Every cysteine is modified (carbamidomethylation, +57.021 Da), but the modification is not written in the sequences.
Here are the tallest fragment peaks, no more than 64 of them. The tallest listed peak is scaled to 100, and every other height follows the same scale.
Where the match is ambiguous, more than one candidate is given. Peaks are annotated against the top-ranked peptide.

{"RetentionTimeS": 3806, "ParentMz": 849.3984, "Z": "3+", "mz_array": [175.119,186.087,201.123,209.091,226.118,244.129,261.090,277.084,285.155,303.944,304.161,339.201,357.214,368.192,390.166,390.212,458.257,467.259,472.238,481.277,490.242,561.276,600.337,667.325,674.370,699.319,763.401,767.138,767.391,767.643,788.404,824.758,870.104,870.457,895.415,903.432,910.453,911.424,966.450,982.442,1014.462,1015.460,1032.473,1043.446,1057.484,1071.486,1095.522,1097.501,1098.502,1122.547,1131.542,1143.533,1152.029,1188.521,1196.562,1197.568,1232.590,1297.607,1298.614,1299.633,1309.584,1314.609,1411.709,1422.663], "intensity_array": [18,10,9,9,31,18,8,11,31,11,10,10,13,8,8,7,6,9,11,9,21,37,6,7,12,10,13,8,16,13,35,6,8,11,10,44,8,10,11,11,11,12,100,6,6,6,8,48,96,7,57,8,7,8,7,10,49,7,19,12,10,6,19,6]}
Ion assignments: y1 at 175.119, y2 at 304.161, y3 at 490.242, y4 at 561.276, y5 at 674.370, y6 at 788.404, y7 at 903.432, y8 at 1032.473, y9 at 1131.542, y10 at 1232.590, y18++ at 1152.029, b2 at 244.129, b3 at 357.214, b4 at 472.238, b5 at 600.337, b6 at 763.401, b7 at 910.453, b8 at 1057.484, b10 at 1314.609, y8-H2O at 1014.462, y8-NH3 at 1015.460, y18-NH3++ at 1143.533, b2-H2O at 226.118, b3-H2O at 339.201, b9-CH4SO at 1122.547, b11-H2O++ at 699.319, int TV at 201.123, int M(ox)E at 277.084
Proposed sequence: DKLDKYFM(ox)EQTVEDNLAWER, 0.99
Formula: C112H168N28O38S
Calculated mass: 2545.1795 Da
Precursor error: -2.4 ppm
Bonds covered: 17 of 19
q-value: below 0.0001
Source protein: Myomesin 2 (Myom2, Q14BI5)
Residues: 124-143
Neutral mass: 2545.173 Da
Order not fixed by the main ion series: D1-K2, E9-Q10
Probably co-isolated: NAVITVPAYFNDSQR/2 at m/z 847.93, with b2 at 186.087, b3 at 285.155, y3 at 390.212, y9 at 1097.501, y10 at 1196.562, y11 at 1297.607

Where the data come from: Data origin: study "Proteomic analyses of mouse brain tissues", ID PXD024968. Sample source (organism): Mus musculus. Proteins were subjected to digestion with trypsin. Instrument and fragmentation method: Q Exactive HF, HCD.